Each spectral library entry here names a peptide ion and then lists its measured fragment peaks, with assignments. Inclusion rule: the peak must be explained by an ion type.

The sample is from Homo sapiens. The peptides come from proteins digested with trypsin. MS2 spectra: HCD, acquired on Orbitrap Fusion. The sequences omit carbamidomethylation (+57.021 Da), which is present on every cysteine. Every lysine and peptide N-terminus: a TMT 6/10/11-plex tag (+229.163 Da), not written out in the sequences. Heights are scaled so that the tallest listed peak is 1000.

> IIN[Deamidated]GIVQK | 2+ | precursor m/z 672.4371
230.170 ... 1000 = cleaved tag
286.142 ... 35 = internal IN[Deamidated]G
315.259 ... 335 = a(1)
343.254 ... 451 = b(1)
376.276 ... 210 = y(1)
428.342 ... 39 = a(2)
456.338 ... 198 = b(2)
487.310 ... 35 = y(2)-NH3
504.334 ... 196 = y(2)
571.365 ... 501 = b(3)
603.403 ... 161 = y(3)
628.393 ... 74 = b(4)
713.480 ... 53 = a(5)
741.470 ... 85 = b(5)
773.509 ... 445 = y(5)
840.543 ... 63 = b(6)
888.534 ... 294 = y(6)
1001.616 ... 191 = y(7)
Confidence: confident

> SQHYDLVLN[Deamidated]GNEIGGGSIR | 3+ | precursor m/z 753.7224
136.075 ... 145 = immonium Y
175.118 ... 65 = y(1)
230.170 ... 72 = cleaved tag
279.097 ... 24 = internal YD
287.098 ... 15 = internal N[Deamidated]GN
291.663 ... 154 = b(3)(2+)
317.201 ... 15 = b(1)
373.194 ... 57 = b(4)(2+)
394.713 ... 19 = y(8)(2+)
422.195 ... 20 = b(5)-NH3(2+)
430.707 ... 1000 = b(5)(2+)
445.259 ... 131 = b(2)
487.249 ... 150 = b(6)(2+)
489.276 ... 15 = y(5)
536.783 ... 28 = b(7)(2+)
546.298 ... 108 = y(6)
554.324 ... 33 = a(3)
582.317 ... 142 = b(3)
659.381 ... 66 = y(7)
788.425 ... 26 = y(8)
860.407 ... 109 = b(5)
902.468 ... 20 = y(9)
959.489 ... 141 = y(10)
973.491 ... 45 = b(6)
1057.491 ... 38 = y(11)-NH3
1072.552 ... 21 = b(7)
1074.514 ... 156 = y(11)
1170.569 ... 18 = y(12)-NH3
1187.596 ... 115 = y(12)
1286.664 ... 20 = y(13)
Confidence: confident

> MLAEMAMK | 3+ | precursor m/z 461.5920
173.090 ... 13 = internal AE-CO
175.089 ... 99 = internal MA-CO
201.087 ... 14 = internal AE
203.085 ... 29 = internal MA
230.170 ... 291 = cleaved tag
254.162 ... 24 = y(2)(2+)
333.215 ... 43 = a(1)
359.247 ... 13 = y(1)-NH3
361.210 ... 250 = b(1)
376.275 ... 701 = y(1)
446.297 ... 44 = a(2)
474.294 ... 368 = b(2)
507.315 ... 598 = y(2)
517.339 ... 43 = a(3)
545.330 ... 439 = b(3)
578.352 ... 376 = y(3)
646.375 ... 174 = a(4)
674.373 ... 1000 = b(4)
709.395 ... 57 = y(4)
805.414 ... 131 = b(5)
876.456 ... 29 = b(6)
Confidence: confident